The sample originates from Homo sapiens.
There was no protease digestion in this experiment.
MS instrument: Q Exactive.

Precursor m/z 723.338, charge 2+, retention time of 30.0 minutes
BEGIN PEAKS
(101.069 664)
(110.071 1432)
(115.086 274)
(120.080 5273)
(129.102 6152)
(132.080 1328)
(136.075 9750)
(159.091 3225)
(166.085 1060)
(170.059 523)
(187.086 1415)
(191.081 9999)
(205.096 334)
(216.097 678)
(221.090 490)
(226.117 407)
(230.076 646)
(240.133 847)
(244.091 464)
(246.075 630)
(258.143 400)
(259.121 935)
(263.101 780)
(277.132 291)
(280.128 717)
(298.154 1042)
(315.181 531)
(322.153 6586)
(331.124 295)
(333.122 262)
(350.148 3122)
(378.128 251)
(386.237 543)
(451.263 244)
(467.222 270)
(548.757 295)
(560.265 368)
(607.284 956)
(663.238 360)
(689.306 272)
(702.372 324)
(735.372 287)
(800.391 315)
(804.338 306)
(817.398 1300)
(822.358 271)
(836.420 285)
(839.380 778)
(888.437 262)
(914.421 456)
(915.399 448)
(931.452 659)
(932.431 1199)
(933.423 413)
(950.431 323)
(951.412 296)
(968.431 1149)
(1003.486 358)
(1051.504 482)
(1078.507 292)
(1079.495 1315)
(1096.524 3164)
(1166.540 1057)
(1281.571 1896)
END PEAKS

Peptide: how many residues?
Residue count: 11.

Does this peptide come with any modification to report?
No reportable modification.

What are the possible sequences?
YWKEKTSQDNF
Confidence: 98%
Other possibilities: none found

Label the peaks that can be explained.
166.085 = y1; 280.128 = y2; 839.380 = y7; 968.431 = y8; 1096.524 = y9; 548.757 = y9²⁺; 350.148 = b2; 607.284 = b4; 735.372 = b5; 836.420 = b6; 1051.504 = b8; 1166.540 = b9; 263.101 = y2-NH3; 378.128 = y3-NH3; 822.358 = y7-NH3; 950.431 = y8-H2O; 951.412 = y8-NH3; 1078.507 = y9-H2O; 1079.495 = y9-NH3; 322.153 = a2; 216.097 = int SQ; 230.076 = int DN; 240.133 = int KE-H2O; 244.091 = int QD; 258.143 = int KE; 315.181 = int WK; 331.124 = int SQD; 386.237 = int KEK; 101.069 = immonium Q; 120.080 = immonium F; 136.075 = immonium Y; 159.091 = immonium W

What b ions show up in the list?
b2, b4, b5, b6, b8 and b9.

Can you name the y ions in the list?
y1, y2, y7, y8 and y9.

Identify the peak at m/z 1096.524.
At m/z 1096.524 the ion is y9, which denotes the last 9 residues (KEKTSQDNF), charge 1+.